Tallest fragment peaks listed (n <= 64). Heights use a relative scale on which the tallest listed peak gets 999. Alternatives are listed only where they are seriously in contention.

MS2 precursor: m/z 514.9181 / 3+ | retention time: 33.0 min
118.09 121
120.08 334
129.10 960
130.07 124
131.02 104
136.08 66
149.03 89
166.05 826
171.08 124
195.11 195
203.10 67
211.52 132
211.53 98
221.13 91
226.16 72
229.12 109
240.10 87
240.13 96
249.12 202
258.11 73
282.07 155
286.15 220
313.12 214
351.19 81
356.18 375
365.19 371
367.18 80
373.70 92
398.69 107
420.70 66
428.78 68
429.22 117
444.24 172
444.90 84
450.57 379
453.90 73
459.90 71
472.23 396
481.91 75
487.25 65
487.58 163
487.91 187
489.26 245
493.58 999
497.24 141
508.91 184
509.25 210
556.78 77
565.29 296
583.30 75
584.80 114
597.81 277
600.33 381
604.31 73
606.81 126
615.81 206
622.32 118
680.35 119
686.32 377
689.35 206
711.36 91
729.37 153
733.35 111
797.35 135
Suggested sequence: REWKEQGSKTFM[Oxidation]
ID confidence: 99%
PTMs: oxidation on M12 | Theoretical neutral mass: 1541.7297 Da | Error: +1.8 ppm | Backbone bonds with an ion: 8 of 11 | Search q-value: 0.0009 | Protein match: Delta(24)-sterol reductase (DHCR24, Q15392) | Residues: 79-90 | Protein's organism: Homo sapiens | Measured neutral mass: 1541.732 Da
Assignments: 120.08 (F immonium) | 166.05 (y1) | 240.10 (internal EQ-18) | 249.12 (y2-64) | 258.11 (internal EQ) | 286.15 (b2) | 313.12 (y2) | 356.18 (b5-18^2) | 365.19 (b5^2) | 398.69 (y7-18^2) | 420.70 (b6-17^2) | 429.22 (b6^2) | 444.24 (a3) | 472.23 (b3) | 493.58 (precursor-64^3) | 508.91 (precursor-18^3) | 509.25 (precursor-17^3) | 556.78 (b9-17^2) | 565.29 (b9^2) | 583.30 (b4-17) | 600.33 (b4) | 606.81 (b10-18^2) | 615.81 (b10^2) | 622.32 (y6-64) | 680.35 (b11-18^2) | 686.32 (y6) | 689.35 (b11^2) | 711.36 (b5-18) | 729.37 (b5) | 797.35 (y7-17)

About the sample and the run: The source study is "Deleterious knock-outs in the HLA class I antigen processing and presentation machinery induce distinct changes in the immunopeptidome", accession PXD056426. The material is from Homo sapiens. The sample: strain: HAP1; material: cultured cells; extract: HLA class I immunopeptides (W6/32 immunoprecipitation). The peptides were measured without protease digestion. Recorded with HCD fragmentation (instrument: Q Exactive HF).